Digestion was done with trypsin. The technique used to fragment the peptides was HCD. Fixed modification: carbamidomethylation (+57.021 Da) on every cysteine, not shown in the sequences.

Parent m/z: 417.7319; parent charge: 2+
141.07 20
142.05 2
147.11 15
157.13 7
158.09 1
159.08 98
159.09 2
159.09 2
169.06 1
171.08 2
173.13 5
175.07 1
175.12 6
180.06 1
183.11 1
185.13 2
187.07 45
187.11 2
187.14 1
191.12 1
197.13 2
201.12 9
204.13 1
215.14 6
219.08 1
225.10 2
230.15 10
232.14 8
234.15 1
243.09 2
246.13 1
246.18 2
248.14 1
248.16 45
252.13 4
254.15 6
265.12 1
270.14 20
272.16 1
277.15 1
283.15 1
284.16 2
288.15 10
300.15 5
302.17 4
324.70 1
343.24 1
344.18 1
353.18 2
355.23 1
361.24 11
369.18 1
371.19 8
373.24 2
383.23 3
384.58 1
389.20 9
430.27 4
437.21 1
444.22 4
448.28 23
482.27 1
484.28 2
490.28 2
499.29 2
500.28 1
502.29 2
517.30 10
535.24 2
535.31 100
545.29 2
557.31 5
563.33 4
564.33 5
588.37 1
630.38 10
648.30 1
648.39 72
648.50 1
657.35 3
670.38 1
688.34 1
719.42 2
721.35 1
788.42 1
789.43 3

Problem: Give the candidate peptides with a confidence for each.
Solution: DALSSLTK
Certainty: 99%

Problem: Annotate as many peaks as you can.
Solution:
- 147.11: y1
- 157.13: int AL-CO
- 159.08: a2
- 169.06: b2-H2O
- 173.13: int LS-CO
- 175.07: int SS
- 183.11: int LS-H2O
- 185.13: int AL
- 187.07: b2
- 187.14: int LT-CO
- 197.13: int LT-H2O
- 201.12: int LS
- 215.14: int LT
- 230.15: y2-H2O
- 248.16: y2
- 270.14: int LSS-H2O
- 272.16: a3
- 284.16: int SLT-H2O
- 288.15: int LSS
- 300.15: b3
- 302.17: int SLT
- 324.70: y6++
- 343.24: y3-H2O
- 361.24: y3
- 369.18: b4-H2O
- 389.20: int SSLT
- 430.27: y4-H2O
- 448.28: y4
- 517.30: y5-H2O
- 535.31: y5
- 630.38: y6-H2O
- 648.39: y6
- 719.42: y7

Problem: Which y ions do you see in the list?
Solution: y1, y2, y3, y4, y5, y6 and y7.